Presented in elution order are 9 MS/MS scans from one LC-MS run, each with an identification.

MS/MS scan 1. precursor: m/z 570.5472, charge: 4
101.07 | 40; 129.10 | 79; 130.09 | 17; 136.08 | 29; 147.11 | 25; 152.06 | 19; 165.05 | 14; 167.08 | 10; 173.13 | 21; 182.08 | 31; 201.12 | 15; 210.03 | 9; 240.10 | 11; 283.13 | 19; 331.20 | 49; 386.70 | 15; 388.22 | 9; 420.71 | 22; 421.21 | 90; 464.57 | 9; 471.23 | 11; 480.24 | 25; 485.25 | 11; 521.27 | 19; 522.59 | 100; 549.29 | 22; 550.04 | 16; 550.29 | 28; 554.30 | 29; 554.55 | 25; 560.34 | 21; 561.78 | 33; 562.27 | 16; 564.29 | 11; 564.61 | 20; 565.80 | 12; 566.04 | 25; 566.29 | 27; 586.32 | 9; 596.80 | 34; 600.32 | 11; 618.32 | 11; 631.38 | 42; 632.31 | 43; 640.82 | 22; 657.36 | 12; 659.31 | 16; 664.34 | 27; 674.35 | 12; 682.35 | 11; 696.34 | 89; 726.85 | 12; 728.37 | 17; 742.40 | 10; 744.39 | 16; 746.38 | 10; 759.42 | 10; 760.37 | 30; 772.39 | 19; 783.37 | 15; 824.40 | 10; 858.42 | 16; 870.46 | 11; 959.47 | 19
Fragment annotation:
  147.11 y1
  331.20 y3
  560.34 y5
  631.38 y6
  485.25 b4
  596.80 b9 2+
  632.31 b10 2+
  696.34 b11 2+
  464.57 b11 3+
  760.37 b12 2+
  824.40 b13 2+
  682.35 b17 3+
  129.10 y1-H2O
  130.09 y1-NH3
  742.40 y7-NH3
  870.46 y8-NH3
  101.07 a1
  554.30 precursor-CH4SO 4+
  565.80 precursor-H2O 4+
  566.04 precursor-NH3 4+
  136.08 immonium Y
  554.55 precursor-CH4SO 4+ 13C
  566.29 precursor-NH3 4+ 13C
Interpretation: QRAEYM(ox)RIQAQQQATKPSK with an M+1 precursor
Match confidence: confident, 99%
Theoretical neutral mass: 2277.1648 Da | Share of listed intensity explained: 45% | Residues whose order the peaks leave open: Q1-E4, Y5-Q9, T15-K16

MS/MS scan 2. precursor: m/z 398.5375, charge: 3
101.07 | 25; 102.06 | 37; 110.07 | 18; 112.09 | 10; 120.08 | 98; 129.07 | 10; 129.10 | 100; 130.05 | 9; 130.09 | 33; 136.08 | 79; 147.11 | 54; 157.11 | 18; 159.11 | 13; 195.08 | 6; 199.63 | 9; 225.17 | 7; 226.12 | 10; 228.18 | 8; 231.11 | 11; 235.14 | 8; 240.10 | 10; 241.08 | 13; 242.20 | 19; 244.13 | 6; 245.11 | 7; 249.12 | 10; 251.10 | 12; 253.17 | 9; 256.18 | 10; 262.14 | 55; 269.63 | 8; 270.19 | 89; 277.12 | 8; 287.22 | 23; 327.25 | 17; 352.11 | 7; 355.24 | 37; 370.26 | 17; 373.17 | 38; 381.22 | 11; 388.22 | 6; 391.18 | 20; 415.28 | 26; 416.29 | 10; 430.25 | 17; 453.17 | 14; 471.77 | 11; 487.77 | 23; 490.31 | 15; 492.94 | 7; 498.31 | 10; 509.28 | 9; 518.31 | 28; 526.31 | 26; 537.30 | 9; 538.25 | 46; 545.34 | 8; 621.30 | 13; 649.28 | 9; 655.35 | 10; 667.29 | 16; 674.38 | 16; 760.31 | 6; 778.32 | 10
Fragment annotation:
  147.11 y1
  262.14 y2
  391.18 y3
  538.25 y4
  269.63 y4 2+
  667.29 y5
  270.19 b2
  199.63 b3 2+
  526.31 b4
  655.35 b5
  129.10 y1-H2O
  130.09 y1-NH3
  244.13 y2-H2O
  245.11 y2-NH3
  373.17 y3-H2O
  649.28 y5-H2O
  778.32 y6-NH3
  253.17 b2-NH3
  381.22 b3-NH3
  509.28 b4-NH3
  242.20 a2
  370.26 a3
  498.31 a4
  249.12 EF-CO internal
  277.12 EF internal
  101.07 immonium Q
  102.06 immonium E
  112.09 immonium R-NH3
  120.08 immonium F
Interpretation: RLQQEFEDK with an M+1 precursor
Match confidence: confident, 99%
Theoretical neutral mass: 1191.5884 Da | Share of listed intensity explained: 60% | Residues whose order the peaks leave open: R1-L2

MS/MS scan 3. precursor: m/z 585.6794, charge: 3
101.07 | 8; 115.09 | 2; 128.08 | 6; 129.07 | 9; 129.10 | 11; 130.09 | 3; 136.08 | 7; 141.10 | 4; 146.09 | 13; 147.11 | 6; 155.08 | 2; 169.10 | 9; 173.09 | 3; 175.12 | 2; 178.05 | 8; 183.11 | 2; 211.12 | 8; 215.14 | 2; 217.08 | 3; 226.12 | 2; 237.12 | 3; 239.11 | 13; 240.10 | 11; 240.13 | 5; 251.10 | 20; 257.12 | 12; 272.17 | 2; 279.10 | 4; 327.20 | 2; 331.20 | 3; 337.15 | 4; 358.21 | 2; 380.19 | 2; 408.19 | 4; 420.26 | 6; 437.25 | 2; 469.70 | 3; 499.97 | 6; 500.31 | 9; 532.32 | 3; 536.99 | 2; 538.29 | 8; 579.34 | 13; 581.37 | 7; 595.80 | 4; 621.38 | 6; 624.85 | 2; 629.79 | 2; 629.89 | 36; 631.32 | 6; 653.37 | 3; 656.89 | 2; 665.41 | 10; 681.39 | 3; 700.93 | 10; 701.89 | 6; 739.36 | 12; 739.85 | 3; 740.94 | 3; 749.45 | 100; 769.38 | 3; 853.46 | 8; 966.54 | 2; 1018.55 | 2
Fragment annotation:
  175.12 y1
  272.17 y2
  581.37 y11 2+
  629.89 y12 2+
  665.41 y13 2+
  700.93 y14 2+
  749.45 y15 2+
  499.97 y15 3+
  257.12 b2
  621.38 y12-NH3 2+
  656.89 y13-NH3 2+
  740.94 y15-NH3 2+
  239.11 b2-H2O
  240.10 b2-NH3
  337.15 b3-NH3
  408.19 b4-NH3
  101.07 a1
  579.34 precursor-H2O 3+
  141.10 PA-CO internal
  169.10 PA internal
  226.12 QP internal
  240.13 PAA internal
  500.31 y15 3+ 13C
Interpretation: QQPAAPPAVVRAPAKPR with an M+1 precursor
Match confidence: fairly confident, 90%
Theoretical neutral mass: 1753.0111 Da | Share of listed intensity explained: 58% | Residues whose order the peaks leave open: P7-K15

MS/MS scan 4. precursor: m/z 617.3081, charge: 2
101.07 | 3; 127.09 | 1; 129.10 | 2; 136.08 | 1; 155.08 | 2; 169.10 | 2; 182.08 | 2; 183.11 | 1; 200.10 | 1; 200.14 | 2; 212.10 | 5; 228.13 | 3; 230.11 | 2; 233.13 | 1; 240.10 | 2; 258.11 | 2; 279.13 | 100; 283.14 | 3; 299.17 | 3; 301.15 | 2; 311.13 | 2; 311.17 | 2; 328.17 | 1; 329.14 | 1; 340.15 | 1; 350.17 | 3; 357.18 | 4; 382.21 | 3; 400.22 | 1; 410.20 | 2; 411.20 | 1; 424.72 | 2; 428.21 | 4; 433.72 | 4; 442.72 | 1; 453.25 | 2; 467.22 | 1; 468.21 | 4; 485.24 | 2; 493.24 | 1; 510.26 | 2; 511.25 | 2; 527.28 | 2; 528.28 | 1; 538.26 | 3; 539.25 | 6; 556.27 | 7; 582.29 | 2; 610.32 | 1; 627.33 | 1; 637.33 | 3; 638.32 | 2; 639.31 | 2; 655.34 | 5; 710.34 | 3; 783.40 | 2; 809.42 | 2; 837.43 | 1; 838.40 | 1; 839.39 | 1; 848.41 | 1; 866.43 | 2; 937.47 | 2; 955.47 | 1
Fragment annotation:
  182.08 y1
  279.13 y2
  350.17 y3
  228.13 b2
  357.18 b3
  485.24 b4
  556.27 b5
  655.34 b6
  783.40 b7
  340.15 b3-NH3
  467.22 b4-H2O
  468.21 b4-NH3
  538.26 b5-H2O
  539.25 b5-NH3
  637.33 b6-H2O
  638.32 b6-NH3
  866.43 b8-H2O
  937.47 b9-H2O
  101.07 a1
  200.14 a2
  528.28 a5
  169.10 AP internal
  200.10 QA internal
  212.10 QT-H2O internal
  230.11 QT internal
  240.10 EQ-H2O internal
  258.11 EQ internal
  283.14 QTA-H2O internal
  299.17 QAV internal
  301.15 QTA internal
  311.13 EQA-H2O internal
  329.14 EQA internal
  400.22 AVQT internal
  428.21 VEQA internal
  136.08 immonium Y
Interpretation: QVEQAVQTAPY
Match confidence: confident, 99%
Theoretical neutral mass: 1232.6037 Da | Share of listed intensity explained: 79% | Residues whose order the peaks leave open: Q1-V2

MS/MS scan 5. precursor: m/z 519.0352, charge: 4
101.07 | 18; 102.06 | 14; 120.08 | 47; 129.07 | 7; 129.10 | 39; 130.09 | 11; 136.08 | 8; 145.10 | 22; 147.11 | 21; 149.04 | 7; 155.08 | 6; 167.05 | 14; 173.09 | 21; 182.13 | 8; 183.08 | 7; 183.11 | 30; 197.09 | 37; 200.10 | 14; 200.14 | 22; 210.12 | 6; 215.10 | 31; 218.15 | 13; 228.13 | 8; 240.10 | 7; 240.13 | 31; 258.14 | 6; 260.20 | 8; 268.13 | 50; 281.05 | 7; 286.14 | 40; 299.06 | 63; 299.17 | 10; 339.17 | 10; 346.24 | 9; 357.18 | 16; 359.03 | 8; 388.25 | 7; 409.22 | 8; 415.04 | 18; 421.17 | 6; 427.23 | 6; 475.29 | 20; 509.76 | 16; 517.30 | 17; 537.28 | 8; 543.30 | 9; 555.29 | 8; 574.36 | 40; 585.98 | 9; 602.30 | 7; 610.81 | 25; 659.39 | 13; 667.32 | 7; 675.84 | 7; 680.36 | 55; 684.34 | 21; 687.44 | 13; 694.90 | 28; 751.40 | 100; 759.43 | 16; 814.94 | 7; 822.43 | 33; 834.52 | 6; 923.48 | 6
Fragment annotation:
  147.11 y1
  218.15 y2
  346.24 y3
  475.29 y4
  574.36 y5
  687.44 y6
  834.52 y7
  517.30 y9 2+
  659.39 y11 2+
  694.90 y12 2+
  759.43 y13 2+
  228.13 b2
  299.17 b3
  427.23 b4
  555.29 b5
  684.34 b6
  129.10 y1-H2O
  130.09 y1-NH3
  814.94 y14-NH3 2+
  210.12 b2-H2O
  409.22 b4-H2O
  537.28 b5-H2O
  610.81 b11-H2O 2+
  101.07 a1
  200.14 a2
  102.06 immonium E
  120.08 immonium F
Interpretation: QVAQQEAQRAQFLVEKAK with an M+1 precursor
Match confidence: confident, 99%
Theoretical neutral mass: 2071.1174 Da | Share of listed intensity explained: 38% | Residues whose order the peaks leave open: Q1-V2, Q8-R9, A10-Q11

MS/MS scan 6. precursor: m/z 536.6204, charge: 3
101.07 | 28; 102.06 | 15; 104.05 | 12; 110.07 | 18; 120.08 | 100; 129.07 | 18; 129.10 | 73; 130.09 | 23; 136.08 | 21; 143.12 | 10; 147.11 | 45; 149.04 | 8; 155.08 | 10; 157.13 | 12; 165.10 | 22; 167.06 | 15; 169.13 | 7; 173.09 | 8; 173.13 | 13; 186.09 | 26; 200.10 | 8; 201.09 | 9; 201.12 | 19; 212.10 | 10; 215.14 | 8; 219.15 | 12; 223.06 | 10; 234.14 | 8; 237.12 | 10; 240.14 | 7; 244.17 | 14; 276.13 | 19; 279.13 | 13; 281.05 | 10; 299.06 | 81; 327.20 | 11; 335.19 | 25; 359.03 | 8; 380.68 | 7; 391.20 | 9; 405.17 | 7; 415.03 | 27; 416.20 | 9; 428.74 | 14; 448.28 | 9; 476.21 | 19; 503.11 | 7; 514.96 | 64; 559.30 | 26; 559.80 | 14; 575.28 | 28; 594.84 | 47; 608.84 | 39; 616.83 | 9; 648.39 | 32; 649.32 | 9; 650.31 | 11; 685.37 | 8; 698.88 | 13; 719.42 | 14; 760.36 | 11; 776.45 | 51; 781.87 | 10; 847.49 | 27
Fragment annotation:
  147.11 y1
  234.14 y2
  335.19 y3
  448.28 y4
  648.39 y6
  719.42 y7
  776.45 y8
  847.49 y9
  276.13 b2
  405.17 b3
  476.21 b4
  575.28 b5
  760.36 b7
  129.10 y1-H2O
  130.09 y1-NH3
  200.10 AGA internal
  101.07 immonium Q
  102.06 immonium E
  120.08 immonium F
Interpretation: FQEAVGQAGAISITSK with an M+1 precursor
Match confidence: confident, 99%
Theoretical neutral mass: 1605.8362 Da | Share of listed intensity explained: 42% | Residues whose order the peaks leave open: F1-Q2, G6-Q7, I11-S12

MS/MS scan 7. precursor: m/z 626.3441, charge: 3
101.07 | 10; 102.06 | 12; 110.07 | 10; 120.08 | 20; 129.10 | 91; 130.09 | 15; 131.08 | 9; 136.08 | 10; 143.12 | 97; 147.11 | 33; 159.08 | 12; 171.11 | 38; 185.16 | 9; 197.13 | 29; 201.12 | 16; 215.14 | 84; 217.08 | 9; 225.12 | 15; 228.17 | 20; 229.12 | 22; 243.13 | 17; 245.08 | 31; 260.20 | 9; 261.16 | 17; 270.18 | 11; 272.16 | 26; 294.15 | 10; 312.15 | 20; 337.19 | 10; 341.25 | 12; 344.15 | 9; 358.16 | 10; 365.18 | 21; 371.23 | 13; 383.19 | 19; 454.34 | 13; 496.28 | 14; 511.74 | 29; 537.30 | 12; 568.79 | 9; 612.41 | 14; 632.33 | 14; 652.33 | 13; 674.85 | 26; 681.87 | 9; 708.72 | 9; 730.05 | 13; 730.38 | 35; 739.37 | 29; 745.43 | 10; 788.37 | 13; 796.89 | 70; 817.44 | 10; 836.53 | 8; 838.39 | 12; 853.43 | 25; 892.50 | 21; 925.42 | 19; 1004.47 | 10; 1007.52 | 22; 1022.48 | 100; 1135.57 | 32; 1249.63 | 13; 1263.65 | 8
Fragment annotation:
  147.11 y1
  260.20 y2
  537.30 y4
  652.33 y5
  838.39 y7
  925.42 y8
  1022.48 y9
  511.74 y9 2+
  1135.57 y10
  1263.65 y11
  632.33 y11 2+
  681.87 y12 2+
  817.44 y15 2+
  243.13 b2
  371.23 b7 2+
  129.10 y1-H2O
  130.09 y1-NH3
  1004.47 y9-H2O
  225.12 b2-H2O
  312.15 b3-H2O
  383.19 b4-H2O
  496.28 b5-H2O
  836.53 b8-H2O
  102.06 a1
  215.14 a2
  272.16 LSA internal
  341.25 LVK internal
  454.34 LVKL internal
  136.08 immonium Y
Interpretation: ELSALVKLPSGEDYNLK with an M+1 precursor
Match confidence: fairly confident, 90%
Theoretical neutral mass: 1874.9989 Da | Share of listed intensity explained: 48% | Residues whose order the peaks leave open: E1-L2, S3-L5, G11-E12, Y14-N15

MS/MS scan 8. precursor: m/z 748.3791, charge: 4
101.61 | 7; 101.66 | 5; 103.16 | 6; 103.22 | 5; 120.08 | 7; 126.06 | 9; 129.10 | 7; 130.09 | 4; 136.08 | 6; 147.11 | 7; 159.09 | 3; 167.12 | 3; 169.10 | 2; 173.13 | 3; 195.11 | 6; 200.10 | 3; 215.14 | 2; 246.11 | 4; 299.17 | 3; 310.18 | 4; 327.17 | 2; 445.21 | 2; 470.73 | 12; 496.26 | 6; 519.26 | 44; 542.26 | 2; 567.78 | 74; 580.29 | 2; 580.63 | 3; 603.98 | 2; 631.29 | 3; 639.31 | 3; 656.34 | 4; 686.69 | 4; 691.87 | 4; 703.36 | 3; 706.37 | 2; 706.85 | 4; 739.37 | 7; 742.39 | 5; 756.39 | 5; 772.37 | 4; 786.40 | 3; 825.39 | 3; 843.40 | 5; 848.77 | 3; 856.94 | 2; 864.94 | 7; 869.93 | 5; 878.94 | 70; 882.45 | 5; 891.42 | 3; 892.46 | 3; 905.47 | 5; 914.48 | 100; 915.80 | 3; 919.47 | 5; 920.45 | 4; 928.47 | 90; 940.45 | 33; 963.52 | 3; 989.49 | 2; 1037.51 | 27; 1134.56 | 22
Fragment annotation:
  147.11 y1
  310.18 y2
  496.26 y3
  772.37 y5
  843.40 y6
  940.45 y7
  470.73 y7 2+
  1037.51 y8
  519.26 y8 2+
  1134.56 y9
  567.78 y9 2+
  848.77 y23 3+
  882.45 y24 3+
  246.11 b3
  756.39 b8
  786.40 b15 2+
  878.94 b18 2+
  928.47 b19 2+
  129.10 y1-H2O
  130.09 y1-NH3
  825.39 y6-H2O
  327.17 b4-H2O
  739.37 b8-NH3
  869.93 b18-H2O 2+
  919.47 b19-H2O 2+
  167.12 PP-CO internal
  169.10 PA internal
  195.11 PP internal
  445.21 PAFE internal
  542.26 PPAFE internal
  631.29 PAFEW internal
  639.31 PPPAFE internal
  120.08 immonium F
  136.08 immonium Y
  159.09 immonium W
Interpretation: SGTVTPGRSGLIRC(cam)EGAGVPPPAFEWYK with an M+1 precursor
Match confidence: confident, 99%
Theoretical neutral mass: 2988.4916 Da | Share of listed intensity explained: 70% | Residues whose order the peaks leave open: S1-T3, P6-R8, S9-E15, G16-G18, F24-E25

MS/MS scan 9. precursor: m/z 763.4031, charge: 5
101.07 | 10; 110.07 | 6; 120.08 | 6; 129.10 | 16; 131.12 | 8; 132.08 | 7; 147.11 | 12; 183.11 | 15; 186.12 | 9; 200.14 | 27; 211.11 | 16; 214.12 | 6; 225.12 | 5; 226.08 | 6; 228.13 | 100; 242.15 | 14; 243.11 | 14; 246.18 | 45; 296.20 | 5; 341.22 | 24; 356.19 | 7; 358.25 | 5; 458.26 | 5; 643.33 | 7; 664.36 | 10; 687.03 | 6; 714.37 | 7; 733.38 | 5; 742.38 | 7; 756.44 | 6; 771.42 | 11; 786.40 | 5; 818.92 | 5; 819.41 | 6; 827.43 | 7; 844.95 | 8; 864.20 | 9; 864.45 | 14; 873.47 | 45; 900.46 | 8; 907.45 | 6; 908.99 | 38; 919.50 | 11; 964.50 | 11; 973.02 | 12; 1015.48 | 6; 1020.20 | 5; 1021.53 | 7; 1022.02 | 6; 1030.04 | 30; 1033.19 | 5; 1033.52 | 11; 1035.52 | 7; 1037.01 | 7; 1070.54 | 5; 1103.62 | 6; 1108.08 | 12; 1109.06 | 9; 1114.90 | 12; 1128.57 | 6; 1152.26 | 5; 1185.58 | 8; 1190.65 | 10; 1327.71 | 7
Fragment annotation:
  147.11 y1
  246.18 y2
  458.26 y4
  756.44 y7
  919.50 y8
  1103.62 y10
  1190.65 y11
  1327.71 y12
  664.36 y12 2+
  771.42 y14 2+
  844.95 y15 2+
  873.47 y16 2+
  908.99 y17 2+
  973.02 y18 2+
  1030.04 y19 2+
  687.03 y19 3+
  1108.08 y21 2+
  1114.90 y32 3+
  228.13 b2
  341.22 b3
  742.38 b14 2+
  827.43 b16 2+
  129.10 y1-H2O
  964.50 y18-NH3 2+
  1021.53 y19-NH3 2+
  211.11 b2-NH3
  733.38 b14-H2O 2+
  818.92 b16-NH3 2+
  200.14 a2
  186.12 VN-CO internal
  214.12 VN internal
  242.15 LQ internal
  243.11 NQ internal
  356.19 NLQ internal
  101.07 immonium Q
  110.07 immonium H
  120.08 immonium F
Interpretation: INLQGDIVDRGSTNLGVNQAGFTLHSAIYAARPDVK with an M+2 precursor
Match confidence: confident, 99%
Theoretical neutral mass: 3809.9813 Da | Share of listed intensity explained: 75% | Residues whose order the peaks leave open: I1-N2, G5-N14, T23-L24, A27-I28, A30-R32, P33-D34

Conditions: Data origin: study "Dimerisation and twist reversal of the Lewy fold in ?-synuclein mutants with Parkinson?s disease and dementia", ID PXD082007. Sample organism: Homo sapiens. Sarkosyl-insoluble pellets dissolved in hexafluoroisopropanol, dried, reduced/alkylated in urea, digested with Lys-C then trypsin, desalted on C18/Poros R3 stage tips; label-free LC-MS/MS on Q Exactive Plus Orbitrap. The sample was digested using trypsin. Frag. method: HCD.